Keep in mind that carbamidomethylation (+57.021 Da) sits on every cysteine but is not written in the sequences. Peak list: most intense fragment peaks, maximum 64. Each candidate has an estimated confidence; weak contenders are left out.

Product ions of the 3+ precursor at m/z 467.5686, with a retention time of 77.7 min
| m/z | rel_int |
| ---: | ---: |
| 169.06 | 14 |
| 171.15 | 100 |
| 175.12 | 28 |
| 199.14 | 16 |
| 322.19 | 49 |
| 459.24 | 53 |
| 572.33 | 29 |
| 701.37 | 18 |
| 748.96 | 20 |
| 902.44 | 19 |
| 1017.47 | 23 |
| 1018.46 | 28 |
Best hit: VVGQDSNEIHFR
How sure: secure, 99%
Other contenders: nothing close
Monoisotopic mass: 1399.6844 Da; Bonds covered: 8 of 11; Precursor neutral mass: 1399.684 Da; Stretches of unproven order: G3-Q4, S6-N7
Marked peaks:
175.12  y_1
322.19  y_2
459.24  y_3
572.33  y_4
701.37  y_5
902.44  y_7
1017.47  y_8
199.14  b_2
171.15  a_2

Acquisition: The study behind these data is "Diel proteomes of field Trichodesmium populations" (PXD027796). The sample: organism: Trichodesmium; material: colonies of mixed morphology; setting: open ocean surface, subtropical Atlantic; extract: SDS protein extract, tryptic digest. Cleavage enzyme: trypsin. The instrument was Q Exactive HF.